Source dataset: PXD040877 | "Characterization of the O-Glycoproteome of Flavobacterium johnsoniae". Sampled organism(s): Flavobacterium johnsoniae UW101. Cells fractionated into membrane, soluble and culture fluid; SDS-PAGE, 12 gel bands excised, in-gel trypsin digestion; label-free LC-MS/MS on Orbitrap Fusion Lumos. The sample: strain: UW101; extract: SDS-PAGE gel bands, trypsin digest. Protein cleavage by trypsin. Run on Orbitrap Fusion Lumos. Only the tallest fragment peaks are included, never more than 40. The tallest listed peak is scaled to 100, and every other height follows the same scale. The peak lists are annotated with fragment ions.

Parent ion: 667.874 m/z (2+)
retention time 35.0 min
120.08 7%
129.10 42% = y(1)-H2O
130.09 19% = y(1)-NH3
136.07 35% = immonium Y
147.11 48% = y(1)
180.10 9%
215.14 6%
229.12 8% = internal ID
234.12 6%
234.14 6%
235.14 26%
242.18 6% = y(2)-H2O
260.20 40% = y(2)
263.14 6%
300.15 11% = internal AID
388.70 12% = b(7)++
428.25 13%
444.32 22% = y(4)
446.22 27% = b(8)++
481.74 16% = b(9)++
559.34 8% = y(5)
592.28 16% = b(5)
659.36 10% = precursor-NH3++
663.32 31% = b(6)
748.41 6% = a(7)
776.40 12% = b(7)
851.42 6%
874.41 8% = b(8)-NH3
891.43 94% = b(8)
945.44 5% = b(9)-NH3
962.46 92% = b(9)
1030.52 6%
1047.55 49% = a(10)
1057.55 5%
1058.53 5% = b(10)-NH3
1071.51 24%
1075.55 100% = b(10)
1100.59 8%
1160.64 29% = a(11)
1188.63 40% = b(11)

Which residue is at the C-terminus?
The residue is lysine (K).

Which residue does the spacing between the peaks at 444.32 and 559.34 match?
The two peaks differ by 115.02; this matches aspartate (D), residue mass 115.03.

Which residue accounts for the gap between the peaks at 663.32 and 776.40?
The gap amounts to 113.08; the matching residue is leucine or isoleucine (L/I) at residue mass 113.08.

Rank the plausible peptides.
RNTGYAIDALLK
Match confidence: firm, 99%

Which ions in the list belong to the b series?
b5, b6, b7, b8, b9, b10 and b11.

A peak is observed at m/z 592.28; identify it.
m/z 592.28 is b(5): the first 5 residues (RNTGY), charge 1+.

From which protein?
D-lactate dehydrogenase (Cytochrome) (Fjoh_4811, A5FAF2), residues 226 to 237.

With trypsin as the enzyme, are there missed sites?
1 (after R1).